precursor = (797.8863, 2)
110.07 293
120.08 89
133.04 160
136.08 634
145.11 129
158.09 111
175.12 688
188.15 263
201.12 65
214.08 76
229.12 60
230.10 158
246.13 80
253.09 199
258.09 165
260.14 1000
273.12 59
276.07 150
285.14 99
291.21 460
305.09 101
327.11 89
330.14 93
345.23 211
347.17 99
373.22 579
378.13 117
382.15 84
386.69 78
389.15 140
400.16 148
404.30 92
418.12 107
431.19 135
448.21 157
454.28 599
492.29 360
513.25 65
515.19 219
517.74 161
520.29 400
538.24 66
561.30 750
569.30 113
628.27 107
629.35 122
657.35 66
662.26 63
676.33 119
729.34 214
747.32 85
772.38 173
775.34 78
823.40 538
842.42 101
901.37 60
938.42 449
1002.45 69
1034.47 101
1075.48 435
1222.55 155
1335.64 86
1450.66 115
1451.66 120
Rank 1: (+144.10)-DLFHDFDITGDR
Certainty: very strong, 99%
PTMs: an iTRAQ 4-plex tag on the N-terminus | Chemical formula: C68[13C]3H103N18[15N]O23 | Monoisotopic mass: 1593.7545 Da | Mass error: +2.2 ppm | Share of listed intensity explained: 65% | Protein: EF-hand calcium-binding domain-containing protein 9 (Efcab9, Q9DAM2) | Taxon: Mus musculus | Order not fixed by the main ion series: G10-D11
Peak labels: b1 (260.14) | y5 (561.30) | y1 (175.12) | b2 (373.22) | y7 (823.40) | y8 (938.42) | y9 (1075.48) | b3 (520.29) | a3 (492.29) | immonium H (110.07) | int. HDFD (515.19) | a2 (345.23) | int. HD (253.09) | b5 (772.38) | b7²⁺ (517.74) | y4 (448.21) | y10 (1222.55) | int. FHD (400.16) | y4-NH3 (431.19) | whole tag (145.11) | a4 (629.35) | y6 (676.33) | int. DFD (378.13) | y1-NH3 (158.09) | b7 (1034.47) | y3 (347.17) | int. FH (285.14) | y3-NH3 (330.14) | immonium F (120.08) | y11 (1335.64) | y9²⁺ (538.24) | b4 (657.35) | int. LFHD (513.25) | int. DI-CO (201.12) | int. DI (229.12) | y2-NH3 (273.12)

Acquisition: Species sampled: Mus musculus. Recorded for this sample: material: sperm; itraq mix: Cmtm4 knockout and wild type. The proteins underwent trypsin digestion. Instrument used: Q Exactive.